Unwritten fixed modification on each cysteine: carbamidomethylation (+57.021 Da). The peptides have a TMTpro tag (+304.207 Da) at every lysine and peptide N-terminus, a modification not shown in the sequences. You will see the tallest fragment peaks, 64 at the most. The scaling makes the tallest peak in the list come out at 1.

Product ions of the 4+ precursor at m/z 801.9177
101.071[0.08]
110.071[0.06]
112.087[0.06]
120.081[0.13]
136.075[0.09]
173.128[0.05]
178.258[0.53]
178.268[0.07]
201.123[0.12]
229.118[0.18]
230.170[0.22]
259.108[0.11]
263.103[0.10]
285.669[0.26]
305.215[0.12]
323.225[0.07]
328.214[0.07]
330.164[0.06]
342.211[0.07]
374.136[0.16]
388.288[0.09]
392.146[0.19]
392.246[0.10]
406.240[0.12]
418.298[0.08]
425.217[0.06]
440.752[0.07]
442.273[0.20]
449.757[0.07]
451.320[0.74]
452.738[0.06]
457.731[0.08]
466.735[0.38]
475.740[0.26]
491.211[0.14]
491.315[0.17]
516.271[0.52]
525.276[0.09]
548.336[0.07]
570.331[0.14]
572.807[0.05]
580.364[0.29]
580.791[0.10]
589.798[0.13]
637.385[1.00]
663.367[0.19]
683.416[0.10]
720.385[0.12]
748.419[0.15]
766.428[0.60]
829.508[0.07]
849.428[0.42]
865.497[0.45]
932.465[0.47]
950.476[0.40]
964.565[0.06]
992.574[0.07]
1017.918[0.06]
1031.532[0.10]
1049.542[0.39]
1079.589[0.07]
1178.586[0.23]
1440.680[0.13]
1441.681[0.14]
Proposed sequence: HQIQSYTCEIDALKGTNDSLM[+15.9949]R
Confidence in the match: 0.90
Molecular formula: C123[13C]14H224N34[15N]4O45S2
Intensity explained: 16%
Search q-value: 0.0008
Protein: Desmin (Des, P31001)
Protein positions: 325-346
Organism: Mus musculus
Neutral mass: 3203.642 Da
Order not shown by the fragments: Y6-L13, K14-R22
Interpreted peaks:
m/z 101.07: imm. Q
m/z 110.07: imm. H
m/z 112.09: imm. R-NH3
m/z 136.08: imm. Y
m/z 285.67: b2²⁺
m/z 305.22: intact tag
m/z 342.21: b3²⁺
m/z 406.24: b4²⁺
m/z 440.75: b5-H2O²⁺
m/z 442.27: b1
m/z 449.76: b5²⁺
m/z 570.33: b2
m/z 572.81: b7-H2O²⁺
m/z 683.42: b3
m/z 932.47: b13²⁺
Likely also present: SVGDGETVEFDVVEGEK [z=3] - y1 451.32, b2 491.32, b3 548.34, y2 580.36, y3 637.39, b4 663.37, b5 720.39, y4 766.43, b6 849.43, y5 865.50, b7 950.48, y6 964.57, b8 1049.54, y7 1079.59, b9 1178.59, b11 1440.68

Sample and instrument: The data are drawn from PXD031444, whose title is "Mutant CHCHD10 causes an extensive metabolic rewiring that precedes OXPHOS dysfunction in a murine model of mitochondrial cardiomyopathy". Taxonomy: Mus musculus. Conditions of this sample: material: heart. enzyme=trypsin. Spectra from Orbitrap Fusion Lumos, fragmentation method HCD.